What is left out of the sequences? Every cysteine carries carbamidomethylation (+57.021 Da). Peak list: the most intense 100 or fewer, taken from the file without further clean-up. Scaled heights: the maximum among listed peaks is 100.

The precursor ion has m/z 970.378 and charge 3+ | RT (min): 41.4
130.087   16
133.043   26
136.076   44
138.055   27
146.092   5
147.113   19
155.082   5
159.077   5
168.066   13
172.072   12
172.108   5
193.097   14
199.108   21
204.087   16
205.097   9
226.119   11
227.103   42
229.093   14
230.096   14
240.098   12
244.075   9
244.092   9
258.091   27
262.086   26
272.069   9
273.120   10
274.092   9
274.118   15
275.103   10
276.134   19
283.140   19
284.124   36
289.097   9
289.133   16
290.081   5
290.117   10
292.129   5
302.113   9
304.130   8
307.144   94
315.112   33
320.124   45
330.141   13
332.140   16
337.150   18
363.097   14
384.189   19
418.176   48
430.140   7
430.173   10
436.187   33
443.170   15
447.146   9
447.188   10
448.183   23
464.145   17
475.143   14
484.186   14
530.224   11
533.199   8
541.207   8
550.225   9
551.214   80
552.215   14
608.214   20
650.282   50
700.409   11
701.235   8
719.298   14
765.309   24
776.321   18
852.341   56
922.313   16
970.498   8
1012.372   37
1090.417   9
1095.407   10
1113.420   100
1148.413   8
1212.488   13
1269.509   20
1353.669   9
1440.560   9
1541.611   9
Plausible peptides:
1) DGFQCGPCPEGYTGNGVTCSDVDECK	very strong
Elemental formula: C116H173N33O47S4
Intensity explained: 78%
Cleavages seen: 17 of 25
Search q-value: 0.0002
Protein match: Thrombospondin-4 (THBS4, F7E0P3)
Position in protein: 306-331
Measured neutral mass: 2908.112 Da
Residues the ladder does not order: D1-F3, G6-C8, P9-E10, G11-Y12, T13-N15
Annotated peaks:
1113.420  y(9)+
307.144  y(2)+
551.214  y(4)+
852.341  y(7)+
650.282  y(5)+
418.176  y(3)-H2O+
320.124  b(3)+
136.076  Y immonium
227.103  int. PE
1012.372  y(8)+
284.124  int. PEG
315.112  int. CGP
436.187  y(3)+
258.091  int. PC
262.086  int. TC
133.043  C(cam) immonium
765.309  y(6)+
448.183  b(4)+
199.108  int. PE-CO
1269.509  y(11)+
608.214  b(5)+
276.134  int. FQ
147.113  y(1)+
464.145  int. TCSD
130.087  y(1)-NH3+
289.133  y(2)-H2O+
922.313  b(8)+
443.170  int. QCGP
230.096  int. PC-CO
475.143  int. CGPC
363.097  int. CSD
229.093  int. GNG
552.215  y(4)+ isotope
484.186  int. PCPE
1212.488  y(10)+
330.141  int. TGNG
172.072  int. GN
430.173  b(4)-H2O+
1095.407  y(9)-H2O+
290.117  y(2)-NH3+
273.120  int. TGN
447.188  int. PEGY
302.113  b(3)-H2O+
244.075  int. TC-H2O
272.069  int. EC-H2O
1541.611  y(14)+
205.097  int. GF
289.097  int. QC
533.199  y(4)-H2O+
541.207  int. PCPEG
1148.413  b(10)+
290.081  int. EC
159.077  int. TG
292.129  a(3)+
155.082  int. GP

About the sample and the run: The sample was sourced from Equus caballus. Sample details: material: synovial fluid; health: osteochondrosis; extract: ProteoMiner low-abundance protein enrichment, on-bead tryptic digest. Proteins were subjected to digestion with trypsin. For these measurements the instrument was Q Exactive.